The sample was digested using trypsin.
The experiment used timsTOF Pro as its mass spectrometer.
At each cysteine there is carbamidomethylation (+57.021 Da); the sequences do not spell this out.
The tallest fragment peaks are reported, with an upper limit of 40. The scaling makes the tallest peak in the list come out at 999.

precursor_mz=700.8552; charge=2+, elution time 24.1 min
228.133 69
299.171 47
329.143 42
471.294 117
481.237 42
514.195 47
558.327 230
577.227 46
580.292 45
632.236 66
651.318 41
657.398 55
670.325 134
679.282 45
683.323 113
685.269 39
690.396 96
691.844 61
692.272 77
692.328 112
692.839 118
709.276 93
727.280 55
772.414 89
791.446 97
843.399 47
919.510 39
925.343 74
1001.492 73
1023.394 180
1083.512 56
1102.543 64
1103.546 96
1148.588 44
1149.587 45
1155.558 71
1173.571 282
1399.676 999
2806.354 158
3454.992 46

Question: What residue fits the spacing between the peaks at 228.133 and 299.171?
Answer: Gap of 71.038 observed, consistent with residue mass 71.037 for alanine (A).

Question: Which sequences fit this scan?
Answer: VQATDNDVSPINK
Reliability: confident, 99%
Alternative assignments: none found

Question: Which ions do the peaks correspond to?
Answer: 228.133 [b2], 299.171 [b3], 471.294 [y4], 558.327 [y5], 651.318 [y12^2], 657.398 [y6], 691.844 [prec-H2O^2], 692.328 [prec-NH3^2], 727.280 [b7-NH3], 772.414 [y7], 843.399 [b8], 1001.492 [y9], 1102.543 [y10], 1155.558 [y11-H2O], 1173.571 [y11]

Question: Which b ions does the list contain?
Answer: b2, b3 and b8.